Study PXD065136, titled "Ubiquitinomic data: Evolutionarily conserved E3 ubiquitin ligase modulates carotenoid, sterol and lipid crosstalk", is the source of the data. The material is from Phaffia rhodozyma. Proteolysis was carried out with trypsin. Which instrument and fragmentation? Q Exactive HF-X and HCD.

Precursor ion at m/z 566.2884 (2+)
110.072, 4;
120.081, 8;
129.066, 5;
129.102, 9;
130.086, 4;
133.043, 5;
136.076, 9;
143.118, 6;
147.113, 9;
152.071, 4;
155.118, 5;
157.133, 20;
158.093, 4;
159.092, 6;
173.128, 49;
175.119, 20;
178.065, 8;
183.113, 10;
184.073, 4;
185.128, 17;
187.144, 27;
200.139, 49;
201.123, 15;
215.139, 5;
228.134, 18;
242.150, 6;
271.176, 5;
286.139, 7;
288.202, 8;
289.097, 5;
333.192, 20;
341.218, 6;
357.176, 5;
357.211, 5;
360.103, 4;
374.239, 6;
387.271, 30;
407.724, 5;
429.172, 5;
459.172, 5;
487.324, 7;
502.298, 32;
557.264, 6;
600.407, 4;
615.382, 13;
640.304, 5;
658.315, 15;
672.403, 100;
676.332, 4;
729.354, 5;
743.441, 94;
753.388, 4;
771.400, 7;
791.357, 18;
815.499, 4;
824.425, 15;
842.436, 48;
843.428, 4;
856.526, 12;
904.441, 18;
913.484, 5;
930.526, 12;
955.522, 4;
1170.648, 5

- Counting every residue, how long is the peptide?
  Peptide length = 9 residues.

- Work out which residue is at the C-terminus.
  K, that is, lysine.

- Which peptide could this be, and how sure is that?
  NLIDEDVWK 0.99

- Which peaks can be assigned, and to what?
  129.102: y1-H2O, 130.086: y1-NH3, 147.113: y1, 159.092: immonium W, 200.139: a2, 228.134: b2, 333.192: y2, 341.218: b3, 658.315: y5-H2O, 676.332: y5, 791.357: y6, 904.441: y7
Probably mixed in: SLDNTLLNLK, charge 2, m/z 565.82; its peaks: 201.123: b2, 374.239: y3, 487.324: y4, 600.407: y5, 815.499: y7, 930.526: y8